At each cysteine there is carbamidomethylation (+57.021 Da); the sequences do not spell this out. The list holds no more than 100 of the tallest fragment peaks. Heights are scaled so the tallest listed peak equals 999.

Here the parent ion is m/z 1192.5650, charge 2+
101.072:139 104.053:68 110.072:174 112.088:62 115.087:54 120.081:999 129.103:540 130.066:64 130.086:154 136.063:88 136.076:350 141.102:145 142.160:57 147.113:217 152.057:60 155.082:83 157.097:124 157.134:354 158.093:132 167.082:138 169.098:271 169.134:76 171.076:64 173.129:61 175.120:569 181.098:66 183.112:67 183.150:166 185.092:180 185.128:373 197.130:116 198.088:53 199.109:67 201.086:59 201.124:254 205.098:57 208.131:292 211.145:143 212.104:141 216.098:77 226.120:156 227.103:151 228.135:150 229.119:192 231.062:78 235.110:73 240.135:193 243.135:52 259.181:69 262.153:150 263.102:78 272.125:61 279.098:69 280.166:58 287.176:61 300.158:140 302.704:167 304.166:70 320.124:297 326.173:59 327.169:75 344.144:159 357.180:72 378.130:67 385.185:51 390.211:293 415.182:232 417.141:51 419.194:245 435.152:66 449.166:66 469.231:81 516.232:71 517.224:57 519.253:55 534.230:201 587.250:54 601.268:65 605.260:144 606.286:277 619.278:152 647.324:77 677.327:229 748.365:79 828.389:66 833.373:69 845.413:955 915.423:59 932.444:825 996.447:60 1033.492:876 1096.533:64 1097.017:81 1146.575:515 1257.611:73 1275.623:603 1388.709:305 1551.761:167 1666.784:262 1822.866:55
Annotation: y1 = 175.120; y2 = 262.153; y3 = 390.211; y4 = 519.253; y5 = 606.286; y6 = 677.327; y7 = 748.365; y8 = 845.413; y9 = 932.444; y10 = 1033.492; y11 = 1146.575; y12 = 1275.623; y13 = 1388.709; y14 = 1551.761; y15 = 1666.784; y17 = 1822.866; b2 = 185.128; b3 = 300.158; b4 = 415.182; b6 = 619.278; b8 = 833.373; b9 = 996.447; y1-NH3 = 158.093; y8-NH3 = 828.389; y9-NH3 = 915.423; y12-H2O = 1257.611; b6-H2O = 601.268; a2 = 157.134; int(GV-CO) = 129.103; int(PA-CO) = 141.102; int(GV) = 157.097; int(SP-H2O) = 167.082; int(PA) = 169.098; int(SP) = 185.092; int(QS-H2O) = 198.088; int(LD-CO) = 201.124; int(FG) = 205.098; int(QS) = 216.098; int(LD) = 229.119; int(DD) = 231.062; int(DF-CO) = 235.110; int(PAA) = 240.135; int(IE) = 243.135; int(DF) = 263.102; int(GVD) = 272.125; int(DY) = 279.098; int(FGV) = 304.166; int(DFG) = 320.124; int(SPAA) = 327.169; int(LDD) = 344.144; int(TSPA) = 357.180; int(DDF) = 378.130; int(DFGV) = 419.194; int(DDFG) = 435.152; imm. Q = 101.072; imm. R-NH3 = 112.088; imm. F = 120.081; imm. Y = 136.076
Proposed sequence: ALDDFGVDYIELTSPAASEQSR (prob. 99%)
Modifications: none
Elemental formula: C103H158N26O39
Theoretical neutral mass: 2383.1179 Da
Precursor mass error: -1.0 ppm
Intensity explained: 76%
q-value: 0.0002
Protein match: homocitrate synthase (lys-5, V5IKX8)
Location: 69-90
Measured neutral mass: 2383.115 Da
Order not fixed by the main ion series: A1-L2

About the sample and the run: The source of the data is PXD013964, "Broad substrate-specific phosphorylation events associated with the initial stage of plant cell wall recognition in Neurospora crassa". The sample under study is from Neurospora crassa. Recorded for this sample: strain: FGSC 2489; genotype: wild type; medium: Vogel's salts, pre-grown on 2% sucrose; treatment: glucomannodextrins; dose: 2 mM; time: 2 minute; extract: IMAC phosphopeptide enrichment. Digestion enzyme: trypsin. The data come from Q Exactive.